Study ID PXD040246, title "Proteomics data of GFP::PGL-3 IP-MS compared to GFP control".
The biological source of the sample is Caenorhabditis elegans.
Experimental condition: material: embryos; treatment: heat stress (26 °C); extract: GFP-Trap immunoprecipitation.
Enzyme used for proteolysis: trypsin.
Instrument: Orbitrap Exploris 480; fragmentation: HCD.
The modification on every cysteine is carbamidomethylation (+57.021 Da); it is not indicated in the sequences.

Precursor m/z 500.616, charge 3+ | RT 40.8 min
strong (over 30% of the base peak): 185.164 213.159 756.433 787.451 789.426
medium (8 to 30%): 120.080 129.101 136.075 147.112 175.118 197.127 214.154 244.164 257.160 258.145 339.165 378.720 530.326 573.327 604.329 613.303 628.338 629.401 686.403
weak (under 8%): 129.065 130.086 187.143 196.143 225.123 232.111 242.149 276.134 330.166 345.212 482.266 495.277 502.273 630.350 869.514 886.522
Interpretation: QLNFQIPLRDQK (confidence 90%)
Modified residues: none
Elemental formula: C67H110N20O19
Bonds covered: 4 of 11
Neutral mass: 1498.826 Da
Residues the ladder does not order: Q1-L2, N3-Q5, P7-Q11
Peak identities: 147.112 is y1, 756.433 is y6, 378.720 is y6++, 869.514 is y7, 242.149 is b2, 129.101 is y1-H2O, 130.086 is y1-NH3, 257.160 is y2-H2O, 258.145 is y2-NH3, 225.123 is b2-NH3, 339.165 is b3-NH3, 613.303 is b5-H2O, 604.329 is b10-H2O++, 214.154 is a2, 120.080 is imm F